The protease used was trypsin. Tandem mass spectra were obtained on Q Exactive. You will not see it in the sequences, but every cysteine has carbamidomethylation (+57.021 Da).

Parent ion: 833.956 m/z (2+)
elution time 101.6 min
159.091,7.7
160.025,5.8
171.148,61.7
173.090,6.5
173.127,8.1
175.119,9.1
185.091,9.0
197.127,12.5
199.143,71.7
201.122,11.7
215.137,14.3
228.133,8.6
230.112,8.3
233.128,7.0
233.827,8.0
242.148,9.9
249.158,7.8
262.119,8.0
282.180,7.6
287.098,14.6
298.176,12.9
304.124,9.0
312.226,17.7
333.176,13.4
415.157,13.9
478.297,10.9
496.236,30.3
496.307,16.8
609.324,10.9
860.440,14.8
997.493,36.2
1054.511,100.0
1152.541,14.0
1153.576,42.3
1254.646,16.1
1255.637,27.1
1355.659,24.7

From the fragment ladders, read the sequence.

Precursor m/z 833.956 at 2+ works out to 1665.897 Da neutral mass.

For the y series, read from the C-terminus and start from water plus a proton (19.018):
y? 333.176: +314.158 = maybe K + W; order not shown
y? 496.236: +163.060 = Y
y? 609.324: +113.088 = L/I
y? 997.493: +388.169 = a stretch that the mass alone does not identify
y? 1054.511: +57.018 = G
y? 1153.576: +99.065 = V
y? 1355.659: +202.083 = maybe A + M, or T + T; order not shown
Last y ion to whole peptide (MH+): 311.25 = a stretch that the mass alone does not identify

b ladder from the N-terminus, baseline proton = 1.007:
b2 199.143: +198.136 = tentatively V + V
b3 312.226: +113.083 = L/I

Together the steps give <198.136>L<202.083>VG<388.169>LY<314.158>, with each open stretch written as its mass. Each L may be isoleucine.

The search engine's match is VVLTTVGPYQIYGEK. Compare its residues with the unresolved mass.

198.136: VV, 198.137 by calculation
202.083: TT, 202.095 by calculation
388.169: PYQ, 388.175 by calculation
314.158: GEK, 314.159 by calculation
The peptide's calculated mass is 1665.898 Da.

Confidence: near certain, 99%
Peak identities:
1054.511	y(9)
199.143	b(2)
171.148	a(2)
1153.576	y(10)
997.493	y(8)
496.236	y(4)
1355.659	y(12)
312.226	b(3)
496.307	b(5)-H2O
1254.646	y(11)
215.137	int. LT
333.176	y(3)
197.127	int. LT-H2O
201.122	int. TV
609.324	y(5)
242.148	int. QI
173.127	int. TV-CO